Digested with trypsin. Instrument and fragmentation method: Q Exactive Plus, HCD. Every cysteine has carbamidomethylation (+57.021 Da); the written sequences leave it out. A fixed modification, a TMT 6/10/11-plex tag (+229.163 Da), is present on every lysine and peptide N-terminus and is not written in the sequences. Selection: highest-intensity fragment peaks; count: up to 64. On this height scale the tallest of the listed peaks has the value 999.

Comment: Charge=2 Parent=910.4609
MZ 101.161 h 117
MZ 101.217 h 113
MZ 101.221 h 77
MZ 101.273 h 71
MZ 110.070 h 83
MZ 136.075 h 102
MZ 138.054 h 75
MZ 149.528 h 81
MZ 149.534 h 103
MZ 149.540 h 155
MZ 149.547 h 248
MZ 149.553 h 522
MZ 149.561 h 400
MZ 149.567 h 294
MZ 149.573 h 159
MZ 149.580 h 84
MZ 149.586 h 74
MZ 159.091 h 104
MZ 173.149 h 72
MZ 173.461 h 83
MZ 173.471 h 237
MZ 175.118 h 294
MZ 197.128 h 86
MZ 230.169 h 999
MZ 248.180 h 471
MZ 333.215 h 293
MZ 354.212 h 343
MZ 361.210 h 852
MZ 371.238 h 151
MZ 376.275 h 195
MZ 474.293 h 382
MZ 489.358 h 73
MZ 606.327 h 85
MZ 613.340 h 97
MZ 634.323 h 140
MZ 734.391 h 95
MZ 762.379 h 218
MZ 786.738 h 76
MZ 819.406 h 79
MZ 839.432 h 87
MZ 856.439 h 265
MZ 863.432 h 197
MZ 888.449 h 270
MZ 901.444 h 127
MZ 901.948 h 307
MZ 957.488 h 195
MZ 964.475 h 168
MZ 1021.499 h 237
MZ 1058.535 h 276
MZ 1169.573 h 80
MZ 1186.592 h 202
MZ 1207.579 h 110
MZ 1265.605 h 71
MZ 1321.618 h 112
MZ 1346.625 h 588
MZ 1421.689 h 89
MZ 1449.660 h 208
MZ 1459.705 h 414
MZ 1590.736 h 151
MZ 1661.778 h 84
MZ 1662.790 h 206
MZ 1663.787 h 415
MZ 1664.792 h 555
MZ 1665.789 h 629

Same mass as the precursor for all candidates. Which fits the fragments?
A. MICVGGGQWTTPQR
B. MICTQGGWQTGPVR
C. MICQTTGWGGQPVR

C fits best. b and y ions matched: 7 for A, 11 for B and 18 for C.

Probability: 99%
Matched peaks:
175.118 y1
371.238 y3
613.340 y6
856.439 y8
957.488 y9
1058.535 y10
1186.592 y11
1346.625 y12
1459.705 y13
361.210 b1
474.293 b2
634.323 b3
762.379 b4
863.432 b5
964.475 b6
1021.499 b7
1207.579 b8
1321.618 b10
354.212 y3-NH3
1169.573 y11-NH3
333.215 a1
606.327 a3
734.391 a4
901.948 prec-NH3 2+
197.128 int PV
159.091 immonium W
230.169 intact tag